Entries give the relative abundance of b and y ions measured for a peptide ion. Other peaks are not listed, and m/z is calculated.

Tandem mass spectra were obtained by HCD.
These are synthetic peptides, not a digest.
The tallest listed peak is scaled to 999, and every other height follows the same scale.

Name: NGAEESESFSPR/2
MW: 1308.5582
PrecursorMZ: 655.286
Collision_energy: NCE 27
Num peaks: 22
172.072 440 b_2
175.119 30 y_1
243.109 659 b_3
272.172 260 y_2
359.204 370 y_3
372.151 250 b_4
501.194 130 b_5
506.272 170 y_4
534.236 20 y_9++
569.754 20 y_10++
588.226 50 b_6
593.304 460 y_5
598.265 50 y_11++
717.269 40 b_7
722.347 340 y_6
804.301 20 b_8
809.379 899 y_7
938.421 809 y_8
1038.401 20 b_10
1067.464 999 y_9
1138.501 170 y_10
1195.523 50 y_11

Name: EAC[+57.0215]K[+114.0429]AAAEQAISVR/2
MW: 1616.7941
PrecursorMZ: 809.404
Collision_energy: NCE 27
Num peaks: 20
175.119 140 y_1
274.187 60 y_2
361.118 90 b_3
361.219 519 y_3
545.341 150 y_5
603.255 100 b_4
629.349 140 y_11++
673.399 270 y_6
674.293 130 b_5
709.364 529 y_12++
744.883 70 y_13++
802.442 370 y_7
816.367 90 b_7
873.479 649 y_8
944.516 999 y_9
1015.553 919 y_10
1073.468 40 b_9
1144.505 40 b_10
1257.691 210 y_11
1417.722 20 y_12

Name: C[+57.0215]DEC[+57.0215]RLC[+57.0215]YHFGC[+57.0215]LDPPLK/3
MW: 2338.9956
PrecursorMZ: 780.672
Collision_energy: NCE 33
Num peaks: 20
147.113 110 y_1
260.197 30 y_2
276.065 30 b_2
357.250 160 y_3
405.107 20 b_3
454.302 999 y_4
497.681 20 b_7++
647.742 140 b_9++
721.276 90 b_10++
749.787 50 b_11++
829.802 80 b_12++
834.323 30 b_6
886.344 20 b_13++
899.466 40 y_8
943.857 490 b_14++
992.384 20 b_15++
994.354 60 b_7
1046.534 50 y_9
1157.417 110 b_8
1294.476 70 b_9

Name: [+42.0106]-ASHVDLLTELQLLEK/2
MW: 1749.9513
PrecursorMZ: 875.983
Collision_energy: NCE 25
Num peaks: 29
147.113 170 y_1
276.155 230 y_2
338.146 849 b_3
389.239 270 y_3
437.214 999 b_4
502.324 250 y_4
552.241 539 b_5
561.295 200 b_10++
625.325 140 b_11++
630.382 160 y_5
665.325 699 b_6
681.867 220 b_12++
743.466 160 y_6
775.943 410 y_13++
778.409 529 b_7
819.459 370 y_14++
872.509 200 y_7
879.457 110 b_8
973.556 739 y_8
1008.500 200 b_9
1086.641 569 y_9
1121.584 110 b_10
1199.725 270 y_10
1249.642 230 b_11
1314.751 989 y_11
1362.726 150 b_12
1413.820 420 y_12
1475.810 90 b_13
1604.853 50 b_14

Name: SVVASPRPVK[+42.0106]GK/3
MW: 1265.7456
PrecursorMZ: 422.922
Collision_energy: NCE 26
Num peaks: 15
147.113 10 y_1
187.108 120 b_2
204.134 20 y_2
286.176 10 b_3
374.240 10 y_3
412.261 40 y_7++
455.777 130 y_8++
491.296 310 y_9++
532.317 10 b_10++
540.830 999 y_10++
570.361 10 y_5
590.364 10 y_11++
823.515 20 y_7
910.547 20 y_8
981.584 10 y_9

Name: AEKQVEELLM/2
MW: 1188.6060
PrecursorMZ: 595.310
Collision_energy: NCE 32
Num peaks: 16
150.058 899 y_1
201.087 120 b_2
263.142 699 y_2
329.182 80 b_3
343.179 60 b_6++
376.226 20 y_3
407.701 250 b_7++
457.241 190 b_4
464.243 60 b_8++
505.269 10 y_4
556.309 220 b_5
685.352 220 b_6
814.394 989 b_7
927.478 999 b_8
989.534 40 y_8
1040.562 120 b_9

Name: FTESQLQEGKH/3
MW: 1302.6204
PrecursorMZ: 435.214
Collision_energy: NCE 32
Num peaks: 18
156.077 999 y_1
249.123 190 b_2
284.172 50 y_2
299.651 20 y_5++
341.193 230 y_3
356.193 50 y_6++
378.166 50 b_3
420.222 30 y_7++
463.738 270 y_8++
465.198 60 b_4
470.236 340 y_4
528.259 100 y_9++
578.783 130 y_10++
593.257 70 b_5
598.294 200 y_5
711.378 320 y_6
839.437 30 y_7
926.469 220 y_8

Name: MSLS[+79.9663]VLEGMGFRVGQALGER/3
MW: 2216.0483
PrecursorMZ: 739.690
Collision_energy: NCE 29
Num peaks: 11
175.119 40 y_1
219.080 150 b_2
595.325 130 y_11++
689.356 579 y_13++
730.384 60 y_7
753.878 579 y_14++
810.420 999 y_15++
859.954 260 y_16++
943.453 160 y_17++
999.995 90 y_18++
1043.511 80 y_19++

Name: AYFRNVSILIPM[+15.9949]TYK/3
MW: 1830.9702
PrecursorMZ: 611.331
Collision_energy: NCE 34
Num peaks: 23
147.113 240 y_1
235.108 70 b_2
310.176 60 y_2
328.160 130 y_5++
376.198 30 b_6++
411.224 160 y_3
419.714 60 b_7++
476.256 50 b_8++
538.277 50 b_4
558.259 60 y_4
652.320 70 b_5
655.312 999 y_5
751.389 90 b_6
768.396 190 y_6
799.442 30 y_13++
838.421 370 b_7
843.440 20 b_14++
881.480 150 y_7
951.505 539 b_8
994.564 50 y_8
1064.589 390 b_9
1081.596 20 y_9
1177.673 30 b_10

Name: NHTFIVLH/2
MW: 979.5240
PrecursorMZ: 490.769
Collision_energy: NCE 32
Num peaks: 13
156.077 999 y_1
252.109 460 b_2
269.161 240 y_2
353.157 80 b_3
368.229 80 y_3
433.748 60 y_7++
481.313 30 y_4
500.225 80 b_4
613.309 150 b_5
628.382 70 y_5
712.378 110 b_6
729.429 100 y_6
825.462 10 b_7

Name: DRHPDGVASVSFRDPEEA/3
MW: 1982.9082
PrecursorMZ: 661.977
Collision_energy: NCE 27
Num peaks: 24
219.098 88 y_2
311.141 88 b_5++
339.651 421 b_6++
389.186 771 b_7++
409.194 280 b_3
424.704 719 b_8++
468.220 824 b_9++
517.754 280 b_10++
525.249 175 y_9++
561.270 245 b_11++
621.274 105 b_5
678.295 228 b_6
712.855 228 b_13++
770.369 473 b_14++
777.364 333 b_7
848.401 350 b_8
863.389 315 y_7
883.416 999 b_16++
935.433 175 b_9
947.938 280 b_17++
950.421 981 y_8
1049.490 175 y_9
1136.522 333 y_10
1207.559 263 y_11